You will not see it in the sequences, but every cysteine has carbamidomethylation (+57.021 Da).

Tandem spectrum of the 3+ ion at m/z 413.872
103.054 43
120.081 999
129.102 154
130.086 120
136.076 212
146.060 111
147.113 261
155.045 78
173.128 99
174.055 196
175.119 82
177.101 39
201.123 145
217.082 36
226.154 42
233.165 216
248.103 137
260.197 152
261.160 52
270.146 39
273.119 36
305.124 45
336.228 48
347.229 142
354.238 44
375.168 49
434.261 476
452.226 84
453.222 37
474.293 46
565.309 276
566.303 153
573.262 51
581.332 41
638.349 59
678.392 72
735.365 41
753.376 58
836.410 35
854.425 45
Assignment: [Carbamyl]-GWVTDGFSSLK (confidence 99%)
Modifications: carbamylation on the N-terminus
Chemical formula: C56H82N14O18
Share of listed intensity explained: 57%
Backbone bonds with an ion: 8 of 10
Taxon: Homo sapiens
Residues the ladder does not order: G1-V3
Fragment assignments: {"y1": 147.11, "y2": 260.20, "y3": 347.23, "y4": 434.26, "y5": 581.33, "y6": 638.35, "y7": 753.38, "y8": 854.43, "y1-H2O": 129.10, "y1-NH3": 130.09, "y7-H2O": 735.37, "y8-H2O": 836.41, "internal VT-CO": 173.13, "internal VT": 201.12, "internal TD": 217.08, "imm F": 120.08}

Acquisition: Sample origin: Homo sapiens. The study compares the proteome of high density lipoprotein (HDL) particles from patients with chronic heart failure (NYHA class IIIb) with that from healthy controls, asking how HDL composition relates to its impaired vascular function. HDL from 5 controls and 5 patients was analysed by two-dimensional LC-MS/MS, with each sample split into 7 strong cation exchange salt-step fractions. Recorded for this sample: material: high density lipoprotein (HDL) particles; clinical group: chronic heart failure, NYHA class IIIb; fraction: SCX salt step 50 mM; method: 2D SCX/RP LC-MS/MS, Q Exactive. The digest was prepared with trypsin. Fragmentation was carried out by HCD.